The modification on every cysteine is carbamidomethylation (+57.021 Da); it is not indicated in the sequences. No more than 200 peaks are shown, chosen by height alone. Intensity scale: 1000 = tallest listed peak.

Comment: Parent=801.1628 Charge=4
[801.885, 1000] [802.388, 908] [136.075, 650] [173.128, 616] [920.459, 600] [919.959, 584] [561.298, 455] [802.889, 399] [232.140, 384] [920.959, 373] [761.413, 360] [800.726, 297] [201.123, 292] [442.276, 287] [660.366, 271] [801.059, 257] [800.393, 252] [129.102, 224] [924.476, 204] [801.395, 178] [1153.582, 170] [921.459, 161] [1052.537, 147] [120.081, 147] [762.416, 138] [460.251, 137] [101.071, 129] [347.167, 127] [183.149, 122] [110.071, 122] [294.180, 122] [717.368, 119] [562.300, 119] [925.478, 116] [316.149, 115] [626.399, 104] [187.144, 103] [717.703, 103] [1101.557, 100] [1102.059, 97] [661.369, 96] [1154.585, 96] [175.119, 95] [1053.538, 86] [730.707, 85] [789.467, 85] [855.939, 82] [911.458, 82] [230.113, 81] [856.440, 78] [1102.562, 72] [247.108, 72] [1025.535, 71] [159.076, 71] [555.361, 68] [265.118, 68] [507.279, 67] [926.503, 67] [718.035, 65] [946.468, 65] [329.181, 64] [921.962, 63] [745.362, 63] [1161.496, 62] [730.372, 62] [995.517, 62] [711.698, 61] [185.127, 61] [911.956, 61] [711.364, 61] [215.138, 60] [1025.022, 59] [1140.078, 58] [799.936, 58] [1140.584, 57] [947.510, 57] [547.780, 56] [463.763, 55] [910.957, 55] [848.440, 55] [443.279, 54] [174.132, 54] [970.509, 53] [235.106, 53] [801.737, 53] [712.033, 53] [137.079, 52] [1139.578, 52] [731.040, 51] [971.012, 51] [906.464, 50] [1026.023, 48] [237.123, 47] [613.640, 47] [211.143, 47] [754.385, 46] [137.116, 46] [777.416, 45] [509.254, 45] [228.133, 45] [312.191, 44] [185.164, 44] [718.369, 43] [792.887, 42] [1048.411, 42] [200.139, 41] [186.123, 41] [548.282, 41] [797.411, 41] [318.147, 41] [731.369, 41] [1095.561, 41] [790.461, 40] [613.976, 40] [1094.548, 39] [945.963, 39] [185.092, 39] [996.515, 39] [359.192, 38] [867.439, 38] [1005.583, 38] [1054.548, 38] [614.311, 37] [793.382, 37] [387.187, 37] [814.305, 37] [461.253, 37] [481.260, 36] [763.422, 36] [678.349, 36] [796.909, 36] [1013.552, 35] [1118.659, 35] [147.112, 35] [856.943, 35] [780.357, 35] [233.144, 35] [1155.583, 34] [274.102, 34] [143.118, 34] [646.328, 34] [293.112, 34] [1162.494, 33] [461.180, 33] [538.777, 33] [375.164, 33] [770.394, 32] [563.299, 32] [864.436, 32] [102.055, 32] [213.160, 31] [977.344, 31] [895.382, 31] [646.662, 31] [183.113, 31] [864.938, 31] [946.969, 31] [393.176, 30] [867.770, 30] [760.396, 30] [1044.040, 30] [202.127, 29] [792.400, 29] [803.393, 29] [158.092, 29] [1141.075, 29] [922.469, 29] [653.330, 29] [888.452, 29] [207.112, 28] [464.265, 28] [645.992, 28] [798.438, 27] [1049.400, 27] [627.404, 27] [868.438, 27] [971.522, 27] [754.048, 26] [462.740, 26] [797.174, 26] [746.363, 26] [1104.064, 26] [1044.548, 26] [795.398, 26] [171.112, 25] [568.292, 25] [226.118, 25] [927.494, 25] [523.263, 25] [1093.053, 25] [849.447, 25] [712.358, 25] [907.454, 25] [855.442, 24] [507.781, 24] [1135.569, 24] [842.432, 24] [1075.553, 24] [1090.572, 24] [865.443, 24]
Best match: ESGLKYVAVM[Oxidation]PPHIGDQPLTGAYTVTLDGR - secure
Mods: oxidation on M10; Molecular formula: C142H225N37O45S; Protein match: Flavin reductase (NADPH) (BLVRB, P30043); Species: Homo sapiens; Order taken from the database: E1-G3, K5-Y6, P11-Q17
What each peak is: 136.08 = Imm-Y; 173.13 = TV-CO internal; 920.46 = b17²⁺ isotope; 919.96 = b17²⁺; 561.30 = y5; 232.14 = y2; 920.96 = b17²⁺ 2nd isotope; 761.41 = y7; 201.12 = TV internal; 660.37 = y6; 924.48 = y8; 1153.58 = y11; 921.46 = b17²⁺ 3rd isotope; 1052.54 = y10; 762.42 = y7 isotope; 460.25 = y4; 101.07 = Imm-Q; 347.17 = y3; 183.15 = PL-CO internal; 110.07 = Imm-H; 294.18 = PLT-H2O internal; 717.37 = b20³⁺; 562.30 = y5 isotope; 925.48 = y8 isotope; 187.14 = LT-CO internal; 717.70 = b20³⁺ isotope; 661.37 = y6 isotope; 1154.59 = y11 isotope; 175.12 = y1; 1053.54 = y10 isotope; 911.46 = b17-H2O²⁺ isotope; 230.11 = TGA internal; 247.11 = VM[Oxidation] internal; 159.08 = TG internal; 265.12 = YT internal; 718.04 = b20³⁺ 2nd isotope; 995.52 = y9; 911.96 = b17-H2O²⁺ 2nd isotope; 215.14 = LT internal; 1025.02 = b19²⁺; 1140.08 = b22²⁺ isotope; 1140.58 = b22²⁺ 2nd isotope; 947.51 = b9; 547.78 = b10²⁺; 910.96 = b17-H2O²⁺; 848.44 = b8; 174.13 = TV-CO internal isotope; 235.11 = AY internal; 137.08 = Imm-Y isotope; 1139.58 = b22²⁺; 906.46 = y8-H2O; 237.12 = YT-CO internal; 613.64 = b17³⁺; 211.14 = PL internal; 777.42 = b7; 312.19 = PLT internal; 718.37 = b20³⁺ 3rd isotope; 548.28 = b10²⁺ isotope; 318.15 = AVM[Oxidation] internal; 1095.56 = b10 isotope; 613.98 = b17³⁺ isotope; 1094.55 = b10; 996.52 = y9 isotope; 359.19 = a4; 1054.55 = y10 2nd isotope; 614.31 = b17³⁺ 2nd isotope; 387.19 = b4; 461.25 = y4 isotope; 763.42 = y7 2nd isotope; 678.35 = b6; 796.91 = p-NH3⁴⁺; 233.14 = y2 isotope; 1155.58 = y11 2nd isotope; 274.10 = b3; 143.12 = GL-CO internal; 646.33 = b18³⁺ isotope; 538.78 = b10-H2O²⁺; 563.30 = y5 2nd isotope; 102.06 = a1; 646.66 = b18³⁺ 2nd isotope; 183.11 = TV-H2O internal; 393.18 = TGAY internal; 760.40 = b7-NH3; 202.13 = TV internal isotope; 158.09 = y1-NH3; 207.11 = AY-CO internal; 645.99 = b18³⁺; 462.74 = y8²⁺; 1104.06 = b21²⁺; 795.40 = y15-NH3²⁺; 171.11 = GL internal; 568.29 = y11-H2O²⁺; 226.12 = QP internal; 849.45 = b8 isotope; 907.45 = y8-NH3; 1135.57 = y11-H2O; 1075.55 = b20²⁺

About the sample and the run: organism=Homo sapiens. The protease used was trypsin. Fragmentation: HCD.